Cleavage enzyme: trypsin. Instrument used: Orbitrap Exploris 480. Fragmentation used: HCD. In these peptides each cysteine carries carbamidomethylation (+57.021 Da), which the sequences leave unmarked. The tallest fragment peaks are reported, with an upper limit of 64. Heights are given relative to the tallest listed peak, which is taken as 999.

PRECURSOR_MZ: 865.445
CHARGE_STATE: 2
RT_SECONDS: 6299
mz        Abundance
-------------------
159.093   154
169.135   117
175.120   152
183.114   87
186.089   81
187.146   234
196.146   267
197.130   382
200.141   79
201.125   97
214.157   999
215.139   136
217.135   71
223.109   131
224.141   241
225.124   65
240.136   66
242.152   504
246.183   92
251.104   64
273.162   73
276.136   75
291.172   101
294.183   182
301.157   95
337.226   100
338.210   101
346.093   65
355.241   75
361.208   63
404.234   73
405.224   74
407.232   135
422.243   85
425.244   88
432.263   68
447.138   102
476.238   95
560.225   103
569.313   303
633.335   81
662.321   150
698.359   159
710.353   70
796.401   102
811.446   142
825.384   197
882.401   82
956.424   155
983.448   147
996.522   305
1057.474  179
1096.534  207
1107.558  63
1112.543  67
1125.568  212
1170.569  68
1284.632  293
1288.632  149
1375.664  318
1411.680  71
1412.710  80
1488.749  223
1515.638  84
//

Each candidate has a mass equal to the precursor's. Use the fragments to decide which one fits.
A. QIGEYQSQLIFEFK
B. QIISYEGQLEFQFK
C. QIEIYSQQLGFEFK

Candidate B: QIISYEGQLEFQFK. How many b and y ions match? 3 for A, 12 for B and 4 for C.

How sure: 99%
Marked peaks: 294.183: y2; 422.243: y3; 569.313: y4; 698.359: y5; 811.446: y6; 996.522: y8; 1125.568: y9; 1288.632: y10; 1375.664: y11; 1488.749: y12; 242.152: b2; 355.241: b3; 404.234: y3-H2O; 1107.558: y9-H2O; 224.141: b2-H2O; 225.124: b2-NH3; 337.226: b3-H2O; 338.210: b3-NH3; 425.244: b4-NH3; 214.157: a2; 183.114: internal IS-H2O; 186.089: internal GQ; 201.125: internal IS; 223.109: internal SY-CO; 251.104: internal SY; 276.136: internal FQ